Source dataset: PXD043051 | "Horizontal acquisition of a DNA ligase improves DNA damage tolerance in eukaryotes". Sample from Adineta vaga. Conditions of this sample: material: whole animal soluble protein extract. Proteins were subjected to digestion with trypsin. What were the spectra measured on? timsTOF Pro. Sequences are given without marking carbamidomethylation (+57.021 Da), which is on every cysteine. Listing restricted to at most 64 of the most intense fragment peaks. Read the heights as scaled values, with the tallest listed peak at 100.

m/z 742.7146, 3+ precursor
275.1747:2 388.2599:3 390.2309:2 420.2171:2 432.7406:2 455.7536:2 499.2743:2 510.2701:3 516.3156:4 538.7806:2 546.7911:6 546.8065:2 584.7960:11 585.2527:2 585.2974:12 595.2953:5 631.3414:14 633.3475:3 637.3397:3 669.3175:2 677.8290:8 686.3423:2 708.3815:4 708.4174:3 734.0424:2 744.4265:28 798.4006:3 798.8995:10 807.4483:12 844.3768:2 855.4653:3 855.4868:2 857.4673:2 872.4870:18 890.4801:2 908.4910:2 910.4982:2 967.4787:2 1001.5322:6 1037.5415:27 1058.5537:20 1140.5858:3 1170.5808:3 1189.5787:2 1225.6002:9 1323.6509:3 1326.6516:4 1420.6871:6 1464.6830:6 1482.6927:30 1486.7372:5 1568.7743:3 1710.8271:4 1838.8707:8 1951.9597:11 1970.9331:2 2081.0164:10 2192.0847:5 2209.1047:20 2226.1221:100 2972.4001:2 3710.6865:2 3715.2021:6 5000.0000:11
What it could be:
1. KKHQDAVTEMGEQIDQLQK	very strong, 99%
PTMs: none
Theoretical neutral mass: 2225.1110 Da
Bonds covered: 13 of 18
Observed mass: 2225.122 Da
Stretches of unproven order: K1-D5, Q18-K19
Fragment matches: [(275.1747, "y2"), (388.2599, "y3"), (516.3156, "y4"), (631.3414, "y5"), (744.4265, "y6"), (872.4870, "y7"), (1001.5322, "y8"), (1058.5537, "y9"), (1189.5787, "y10"), (595.2953, "y10++"), (637.3397, "b5"), (708.3815, "b6"), (807.4483, "b7"), (908.4910, "b8"), (1037.5415, "b9"), (584.7960, "b10++"), (1225.6002, "b11"), (677.8290, "b12++"), (1482.6927, "b13"), (798.4006, "b14++"), (1710.8271, "b15"), (1838.8707, "b16"), (1951.9597, "b17"), (855.4653, "y7-NH3"), (2081.0164, "y18-NH3"), (890.4801, "b8-H2O"), (510.2701, "b9-H2O++"), (669.3175, "b12-NH3++"), (1464.6830, "b13-H2O"), (967.4787, "b17-H2O++"), (2226.1221, "p"), (585.2974, "b10++ isotope")]